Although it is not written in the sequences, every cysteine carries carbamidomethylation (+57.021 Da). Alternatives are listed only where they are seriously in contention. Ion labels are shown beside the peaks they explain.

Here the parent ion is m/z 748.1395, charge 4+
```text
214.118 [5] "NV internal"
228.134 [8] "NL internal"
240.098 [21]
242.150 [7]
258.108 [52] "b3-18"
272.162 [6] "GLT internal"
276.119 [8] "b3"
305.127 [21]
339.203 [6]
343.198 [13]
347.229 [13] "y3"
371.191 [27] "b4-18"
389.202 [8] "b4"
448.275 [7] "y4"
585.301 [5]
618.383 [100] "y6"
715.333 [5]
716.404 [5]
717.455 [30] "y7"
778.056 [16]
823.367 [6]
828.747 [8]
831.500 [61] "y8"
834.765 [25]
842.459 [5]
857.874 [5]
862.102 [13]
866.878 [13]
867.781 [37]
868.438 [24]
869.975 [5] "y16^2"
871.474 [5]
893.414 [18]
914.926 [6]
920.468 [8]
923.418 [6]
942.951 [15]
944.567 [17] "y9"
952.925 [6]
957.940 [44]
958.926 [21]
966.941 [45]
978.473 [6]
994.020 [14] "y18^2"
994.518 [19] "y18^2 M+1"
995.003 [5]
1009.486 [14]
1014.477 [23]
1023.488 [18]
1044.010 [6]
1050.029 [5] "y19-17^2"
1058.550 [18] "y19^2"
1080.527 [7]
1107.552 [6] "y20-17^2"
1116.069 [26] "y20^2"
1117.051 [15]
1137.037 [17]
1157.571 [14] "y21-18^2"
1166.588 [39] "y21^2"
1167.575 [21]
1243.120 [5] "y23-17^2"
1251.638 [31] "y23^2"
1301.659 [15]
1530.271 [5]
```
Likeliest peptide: STSIVGLTDEFTNLESLSLINVGLTSLK with a potassium ion in place of a proton (+37.956 Da) (unlocalised)
Posterior probability: 90%
From protein: Acidic leucine-rich nuclear phosphoprotein 32 family member A (PSYICH_LOCUS9993, A0A9P0CW94) | Taxon: Psylliodes chrysocephalus | Measured neutral mass: 2988.529 Da

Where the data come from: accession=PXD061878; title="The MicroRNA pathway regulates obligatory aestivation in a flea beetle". Derived from Psylliodes chrysocephalus. Sample details: material: whole body, adult females (pool of 4). Enzyme: trypsin. MS/MS on Q Exactive, fragmentation by HCD.